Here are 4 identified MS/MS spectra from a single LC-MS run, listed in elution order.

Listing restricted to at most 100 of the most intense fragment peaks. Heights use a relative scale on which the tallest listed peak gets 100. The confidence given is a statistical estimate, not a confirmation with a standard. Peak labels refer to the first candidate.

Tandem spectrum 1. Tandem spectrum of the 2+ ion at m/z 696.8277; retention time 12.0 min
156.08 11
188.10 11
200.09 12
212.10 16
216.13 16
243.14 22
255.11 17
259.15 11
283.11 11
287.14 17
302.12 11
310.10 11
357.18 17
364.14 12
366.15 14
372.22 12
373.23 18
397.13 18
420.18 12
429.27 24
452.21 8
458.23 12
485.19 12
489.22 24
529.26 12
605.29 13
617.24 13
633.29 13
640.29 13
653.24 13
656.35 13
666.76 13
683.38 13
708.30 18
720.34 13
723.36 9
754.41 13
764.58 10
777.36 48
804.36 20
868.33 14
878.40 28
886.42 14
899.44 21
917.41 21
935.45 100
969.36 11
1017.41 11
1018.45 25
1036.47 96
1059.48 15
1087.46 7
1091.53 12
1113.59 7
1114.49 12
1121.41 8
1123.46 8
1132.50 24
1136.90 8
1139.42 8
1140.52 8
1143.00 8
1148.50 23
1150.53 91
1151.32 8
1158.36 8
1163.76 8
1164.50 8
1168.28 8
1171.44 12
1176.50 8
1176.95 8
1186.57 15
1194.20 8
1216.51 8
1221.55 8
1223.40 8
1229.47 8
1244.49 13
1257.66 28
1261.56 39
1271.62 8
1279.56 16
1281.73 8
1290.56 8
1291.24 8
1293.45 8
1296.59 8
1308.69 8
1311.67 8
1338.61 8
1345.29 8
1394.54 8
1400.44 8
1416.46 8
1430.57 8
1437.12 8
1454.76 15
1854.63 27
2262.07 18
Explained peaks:
| m/z | ion |
|---|---|
| 605.29 | y5 |
| 720.34 | y6 |
| 777.36 | y7 |
| 878.40 | y8 |
| 935.45 | y9 |
| 1036.47 | y10 |
| 1150.53 | y11 |
| 1279.56 | y12 |
| 640.29 | y12++ |
| 243.14 | b2 |
| 357.18 | b3 |
| 458.23 | b4 |
| 1091.53 | b10 |
| 1148.50 | b11 |
| 917.41 | y9-H2O |
| 1018.45 | y10-H2O |
| 1132.50 | y11-H2O |
| 1261.56 | y12-H2O |
Likeliest peptide: IENTGTGDRFGPE
Confidence: confident
Calculated mass: 1391.6317 Da; Mass error: +6.5 ppm; Precursor neutral mass: 1391.641 Da; Order taken from the database: R9-F10, P12-E13

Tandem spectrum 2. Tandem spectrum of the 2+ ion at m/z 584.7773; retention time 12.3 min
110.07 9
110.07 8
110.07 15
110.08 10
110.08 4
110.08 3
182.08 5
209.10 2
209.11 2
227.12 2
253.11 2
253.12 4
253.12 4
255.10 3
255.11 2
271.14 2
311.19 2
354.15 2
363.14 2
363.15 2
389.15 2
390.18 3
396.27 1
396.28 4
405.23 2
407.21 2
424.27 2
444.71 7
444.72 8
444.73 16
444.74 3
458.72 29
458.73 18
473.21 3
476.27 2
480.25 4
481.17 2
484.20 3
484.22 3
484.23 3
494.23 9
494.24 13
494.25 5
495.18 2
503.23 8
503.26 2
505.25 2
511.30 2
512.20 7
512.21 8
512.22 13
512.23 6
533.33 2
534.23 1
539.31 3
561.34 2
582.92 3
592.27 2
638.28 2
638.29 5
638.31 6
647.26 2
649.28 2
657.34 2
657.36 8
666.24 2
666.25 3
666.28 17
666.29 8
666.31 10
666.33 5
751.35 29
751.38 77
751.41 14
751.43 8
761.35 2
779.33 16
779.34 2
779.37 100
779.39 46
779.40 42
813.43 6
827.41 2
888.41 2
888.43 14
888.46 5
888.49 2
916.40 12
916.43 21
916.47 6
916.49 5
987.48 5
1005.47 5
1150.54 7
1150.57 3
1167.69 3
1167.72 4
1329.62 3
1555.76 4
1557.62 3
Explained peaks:
| m/z | ion |
|---|---|
| 182.08 | y1 |
| 253.12 | y2 |
| 390.18 | y3 |
| 503.26 | y4 |
| 657.34 | y6 |
| 813.43 | y7 |
| 407.21 | y7++ |
| 512.21 | b4 |
| 666.28 | b6 |
| 779.37 | b7 |
| 916.43 | b8 |
| 458.72 | b8++ |
| 987.48 | b9 |
| 494.24 | b9++ |
| 495.18 | b4-NH3 |
| 761.35 | b7-H2O |
| 484.22 | a4 |
| 638.29 | a6 |
| 751.38 | a7 |
| 888.43 | a8 |
| 311.19 | int(RPG) |
| 424.27 | int(RPGL) |
| 476.27 | int(PGLHA) |
| 110.07 | immonium H |
Likeliest peptide: [Gln->pyro-Glu]-QEDRPGLHAY
Confidence: probable
Calculated mass: 1167.5309 Da; Mass error: +7.8 ppm; Precursor neutral mass: 1167.540 Da; Order taken from the database: Q1-D3, P5-G6

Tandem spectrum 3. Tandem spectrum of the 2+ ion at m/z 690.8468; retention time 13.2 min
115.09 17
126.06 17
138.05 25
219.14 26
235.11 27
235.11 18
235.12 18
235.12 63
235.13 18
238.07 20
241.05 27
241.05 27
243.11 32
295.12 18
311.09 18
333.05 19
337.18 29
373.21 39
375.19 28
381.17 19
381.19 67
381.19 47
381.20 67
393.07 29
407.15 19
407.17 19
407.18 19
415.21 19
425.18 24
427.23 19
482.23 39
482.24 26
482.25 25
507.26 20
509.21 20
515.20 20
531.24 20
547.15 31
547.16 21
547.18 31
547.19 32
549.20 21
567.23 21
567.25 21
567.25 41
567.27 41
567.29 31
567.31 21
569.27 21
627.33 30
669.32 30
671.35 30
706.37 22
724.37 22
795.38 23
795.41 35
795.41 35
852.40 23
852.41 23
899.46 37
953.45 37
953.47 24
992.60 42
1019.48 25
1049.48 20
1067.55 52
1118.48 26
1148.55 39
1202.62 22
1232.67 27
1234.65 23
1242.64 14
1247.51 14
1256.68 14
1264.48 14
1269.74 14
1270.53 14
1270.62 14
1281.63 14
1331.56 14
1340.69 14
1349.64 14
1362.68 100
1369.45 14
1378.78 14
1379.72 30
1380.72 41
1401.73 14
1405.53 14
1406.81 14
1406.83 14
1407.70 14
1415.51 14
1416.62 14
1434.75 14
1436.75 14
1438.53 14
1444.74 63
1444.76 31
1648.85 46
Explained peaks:
| m/z | ion |
|---|---|
| 381.19 | y3 |
| 482.23 | y4 |
| 724.37 | y6 |
| 795.41 | y7 |
| 852.41 | y8 |
| 953.47 | y9 |
| 1067.55 | y10 |
| 1281.63 | y12 |
| 899.46 | b9 |
| 1234.65 | b12 |
| 706.37 | y6-H2O |
| 1049.48 | y10-H2O |
| 1148.55 | y11-H2O |
| 569.27 | b6-NH3 |
Likeliest peptide: VDVNTGAELTPHQ
Confidence: probable
Calculated mass: 1379.6681 Da; Mass error: +7.9 ppm; Precursor neutral mass: 1379.679 Da; Order taken from the database: D2-V3, E8-L9, P11-H12

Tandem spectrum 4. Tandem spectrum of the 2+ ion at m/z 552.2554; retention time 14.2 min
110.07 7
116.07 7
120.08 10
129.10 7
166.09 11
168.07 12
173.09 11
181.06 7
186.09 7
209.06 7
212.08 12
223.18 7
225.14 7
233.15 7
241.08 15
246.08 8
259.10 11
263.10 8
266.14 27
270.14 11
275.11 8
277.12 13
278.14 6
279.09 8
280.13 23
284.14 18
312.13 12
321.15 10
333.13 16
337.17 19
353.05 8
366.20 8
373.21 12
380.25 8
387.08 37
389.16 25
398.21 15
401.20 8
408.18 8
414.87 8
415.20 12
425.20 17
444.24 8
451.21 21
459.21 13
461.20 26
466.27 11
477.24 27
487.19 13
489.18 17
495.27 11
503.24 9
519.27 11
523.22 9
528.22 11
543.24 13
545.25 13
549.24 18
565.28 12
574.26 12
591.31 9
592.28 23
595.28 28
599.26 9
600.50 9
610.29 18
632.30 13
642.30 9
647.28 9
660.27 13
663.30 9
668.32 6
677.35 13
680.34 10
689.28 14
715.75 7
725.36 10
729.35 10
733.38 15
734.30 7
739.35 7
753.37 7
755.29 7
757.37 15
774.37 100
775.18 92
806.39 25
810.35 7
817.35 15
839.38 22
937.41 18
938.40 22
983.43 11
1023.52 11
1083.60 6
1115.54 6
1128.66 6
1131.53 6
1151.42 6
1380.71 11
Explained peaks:
| m/z | ion |
|---|---|
| 166.09 | y1 |
| 280.13 | y2 |
| 408.18 | y3 |
| 677.35 | y6 |
| 774.37 | y7 |
| 259.10 | b2 |
| 595.28 | b6 |
| 938.40 | b9 |
| 263.10 | y2-NH3 |
| 660.27 | y6-NH3 |
| 757.37 | y7-NH3 |
| 241.08 | b2-H2O |
| 312.13 | b3-H2O |
| 806.39 | b8-H2O |
| 543.24 | precursor-H2O++ |
| 398.21 | int(PATQ) |
| 120.08 | immonium F |
Likeliest peptide: EEAPPATQNF
Confidence: probable
Calculated mass: 1102.4931 Da; Mass error: +2.8 ppm; Precursor neutral mass: 1102.496 Da; Order taken from the database: P5-A6

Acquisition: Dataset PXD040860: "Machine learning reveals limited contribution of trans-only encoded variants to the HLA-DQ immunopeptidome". Sample origin: Homo sapiens. Recorded for this sample: run type: fraction series; strain: IHW09063; material: HLA-homozygous B lymphoblastoid cells; medium: RPMI with 15% fetal bovine serum and sodium pyruvate; extract: HLA-DQ-bound peptides (SPVL3 antibody affinity eluate); fraction: RP-HPLC fraction 17. These peptides were analyzed without prior protease digestion. MS/MS acquired on TripleTOF 5600.